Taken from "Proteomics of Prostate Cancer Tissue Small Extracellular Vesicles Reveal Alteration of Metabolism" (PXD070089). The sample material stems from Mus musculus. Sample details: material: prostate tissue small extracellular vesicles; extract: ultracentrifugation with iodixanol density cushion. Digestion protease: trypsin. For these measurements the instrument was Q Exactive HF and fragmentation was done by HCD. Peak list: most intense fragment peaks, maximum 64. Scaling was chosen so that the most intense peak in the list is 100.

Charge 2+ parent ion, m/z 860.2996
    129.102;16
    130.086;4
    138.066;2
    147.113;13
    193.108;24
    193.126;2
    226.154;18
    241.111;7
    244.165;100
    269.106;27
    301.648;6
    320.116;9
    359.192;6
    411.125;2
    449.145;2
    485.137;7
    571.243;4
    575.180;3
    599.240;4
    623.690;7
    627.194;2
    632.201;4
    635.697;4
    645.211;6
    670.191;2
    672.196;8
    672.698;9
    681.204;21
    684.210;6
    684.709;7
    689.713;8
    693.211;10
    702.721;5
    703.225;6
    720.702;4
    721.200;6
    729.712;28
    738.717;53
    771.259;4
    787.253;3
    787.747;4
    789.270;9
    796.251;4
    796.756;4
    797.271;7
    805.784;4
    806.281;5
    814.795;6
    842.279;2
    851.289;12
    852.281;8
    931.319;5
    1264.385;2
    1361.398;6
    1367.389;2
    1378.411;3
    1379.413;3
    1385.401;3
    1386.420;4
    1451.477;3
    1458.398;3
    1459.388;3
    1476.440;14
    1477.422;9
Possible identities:
1. HMC(+57.02)GLC(+57.02)GDYNDDPK + a calcium ion in place of two protons (+37.947 Da) (site open) - very likely, 90%
Species: Mus musculus
Peak assignments: [(129.102, "y1-H2O"), (130.086, "y1-NH3"), (147.113, "y1"), (226.154, "y2-H2O"), (241.111, "a2"), (244.165, "y2"), (269.106, "b2"), (359.192, "y3"), (411.125, "b3-H2O"), (485.137, "b8 2+"), (571.243, "a5"), (599.240, "b5"), (623.690, "b10 2+"), (672.196, "b11-H2O 2+"), (672.698, "b11-H2O 2+ 13C"), (681.204, "b11 2+"), (729.712, "b12-H2O 2+"), (738.717, "b12 2+"), (851.289, "precursor-H2O 2+"), (1361.398, "b11"), (1451.477, "y12"), (1459.388, "b12-NH3"), (1476.440, "b12")]